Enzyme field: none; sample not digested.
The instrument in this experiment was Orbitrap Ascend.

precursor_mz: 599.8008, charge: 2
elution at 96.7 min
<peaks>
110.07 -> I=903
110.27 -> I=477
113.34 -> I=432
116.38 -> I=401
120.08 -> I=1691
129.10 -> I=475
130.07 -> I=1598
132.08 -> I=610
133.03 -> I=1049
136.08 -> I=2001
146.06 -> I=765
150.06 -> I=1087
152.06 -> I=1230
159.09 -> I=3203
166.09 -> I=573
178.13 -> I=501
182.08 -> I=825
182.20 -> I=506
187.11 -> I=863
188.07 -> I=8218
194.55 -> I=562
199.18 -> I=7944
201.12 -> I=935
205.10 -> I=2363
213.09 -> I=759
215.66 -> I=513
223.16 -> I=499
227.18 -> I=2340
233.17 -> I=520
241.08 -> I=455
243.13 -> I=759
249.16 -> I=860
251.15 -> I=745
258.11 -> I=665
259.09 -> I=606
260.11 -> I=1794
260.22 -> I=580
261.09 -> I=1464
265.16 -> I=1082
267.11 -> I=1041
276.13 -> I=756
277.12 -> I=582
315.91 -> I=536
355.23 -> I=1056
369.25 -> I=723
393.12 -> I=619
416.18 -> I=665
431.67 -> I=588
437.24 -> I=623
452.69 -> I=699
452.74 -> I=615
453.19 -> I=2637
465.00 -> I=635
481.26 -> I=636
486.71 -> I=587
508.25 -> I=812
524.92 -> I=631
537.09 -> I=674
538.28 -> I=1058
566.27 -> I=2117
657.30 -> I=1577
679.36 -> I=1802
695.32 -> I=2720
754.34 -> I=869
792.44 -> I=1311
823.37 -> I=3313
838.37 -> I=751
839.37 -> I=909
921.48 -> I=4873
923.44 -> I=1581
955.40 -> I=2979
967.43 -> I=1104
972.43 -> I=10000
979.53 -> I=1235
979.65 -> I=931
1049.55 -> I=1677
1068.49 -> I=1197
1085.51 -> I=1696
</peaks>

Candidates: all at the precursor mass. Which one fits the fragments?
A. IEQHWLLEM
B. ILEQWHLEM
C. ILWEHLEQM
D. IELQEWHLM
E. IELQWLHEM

Candidate C: ILWEHLEQM. Tally of matched b and y ions: 5 for A, 6 for B, 10 for C, 4 for D and 4 for E.

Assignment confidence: firm
Peak labels: 150.06 -> y1, 657.30 -> y5, 972.43 -> y7, 486.71 -> y7^2, 1085.51 -> y8, 227.18 -> b2, 679.36 -> b5, 792.44 -> b6, 921.48 -> b7, 1049.55 -> b8, 260.11 -> y2-H2O, 261.09 -> y2-NH3, 955.40 -> y7-NH3, 1068.49 -> y8-NH3, 199.18 -> a2, 453.19 -> internal WEH, 508.25 -> internal HLEQ, 566.27 -> internal LWEH, 110.07 -> imm(H), 159.09 -> imm(W)